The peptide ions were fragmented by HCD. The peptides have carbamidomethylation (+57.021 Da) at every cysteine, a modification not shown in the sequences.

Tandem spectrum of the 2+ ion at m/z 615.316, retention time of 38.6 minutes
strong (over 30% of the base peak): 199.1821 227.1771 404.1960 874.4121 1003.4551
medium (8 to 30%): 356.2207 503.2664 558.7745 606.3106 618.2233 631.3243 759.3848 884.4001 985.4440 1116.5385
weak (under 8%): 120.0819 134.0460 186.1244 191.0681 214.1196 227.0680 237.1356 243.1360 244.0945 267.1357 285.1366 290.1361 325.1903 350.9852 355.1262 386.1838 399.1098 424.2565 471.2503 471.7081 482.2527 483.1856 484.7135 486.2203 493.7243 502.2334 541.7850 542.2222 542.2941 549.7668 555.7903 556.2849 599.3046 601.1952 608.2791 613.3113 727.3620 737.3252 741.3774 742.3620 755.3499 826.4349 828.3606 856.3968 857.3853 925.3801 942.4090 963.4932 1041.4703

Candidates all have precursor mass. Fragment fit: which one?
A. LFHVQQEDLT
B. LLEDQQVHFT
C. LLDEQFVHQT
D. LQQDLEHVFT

B; LLEDQQVHFT. Compare the matched b and y ions: 3 for A, 19 for B, 10 for C and 8 for D.

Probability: 0.99
Assignments: 120.08 -> Imm-F | 199.18 -> a2+ | 227.18 -> b2+ | 237.14 -> internal-VH | 243.14 -> internal-LE | 244.09 -> internal-DQ | 267.14 -> y2+ | 285.14 -> internal-HF | 356.22 -> b3+ | 386.18 -> y3-H2O+ | 404.20 -> y3+ | 471.25 -> b4+ | 482.25 -> b8++ | 486.22 -> internal-LEDQ | 502.23 -> y8++ | 503.27 -> y4+ | 549.77 -> y9-H2O++ | 555.79 -> b9++ | 558.77 -> y9++ | 599.30 -> b5+ | 606.31 -> precursor-H2O++ | 613.31 -> y5-H2O+ | 631.32 -> y5+ | 727.36 -> b6+ | 741.38 -> y6-H2O+ | 742.36 -> y6-NH3+ | 759.38 -> y6+ | 826.43 -> b7+ | 856.40 -> y7-H2O+ | 857.39 -> y7-NH3+ | 874.41 -> y7+ | 963.49 -> b8+ | 985.44 -> y8-H2O+ | 1003.46 -> y8+ | 1116.54 -> y9+